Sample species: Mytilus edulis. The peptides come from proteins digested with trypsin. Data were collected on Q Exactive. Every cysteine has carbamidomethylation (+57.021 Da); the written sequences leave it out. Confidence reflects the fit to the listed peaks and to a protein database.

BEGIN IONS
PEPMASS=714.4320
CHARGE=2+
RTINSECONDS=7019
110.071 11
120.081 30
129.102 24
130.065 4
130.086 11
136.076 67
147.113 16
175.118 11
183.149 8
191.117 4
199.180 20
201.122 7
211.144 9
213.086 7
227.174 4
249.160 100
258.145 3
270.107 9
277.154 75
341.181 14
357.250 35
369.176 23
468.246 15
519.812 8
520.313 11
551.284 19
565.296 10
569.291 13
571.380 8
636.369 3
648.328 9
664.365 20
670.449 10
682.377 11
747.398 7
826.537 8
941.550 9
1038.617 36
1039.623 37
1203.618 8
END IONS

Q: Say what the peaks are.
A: [(129.102, "y1-H2O"), (130.086, "y1-NH3"), (136.076, "imm Y"), (147.113, "y1"), (183.149, "int. IP-CO"), (199.180, "int. LI-CO"), (201.122, "int. VT"), (211.144, "int. IP"), (213.086, "int. PD"), (227.174, "int. LI"), (249.160, "a2"), (270.107, "int. PDG"), (277.154, "b2"), (357.250, "y3"), (369.176, "int. PDGV"), (468.246, "int. PDGVV"), (519.812, "y10++"), (569.291, "int. PDGVVT"), (571.380, "y5"), (670.449, "y6"), (826.537, "y8"), (1038.617, "y10"), (1039.623, "y10 M+1")]

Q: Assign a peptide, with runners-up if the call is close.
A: YLIPDGVVTIPIK
Posterior probability: 99%

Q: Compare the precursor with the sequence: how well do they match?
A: With a calculated m/z of 714.4291, the error comes to +4.1 ppm.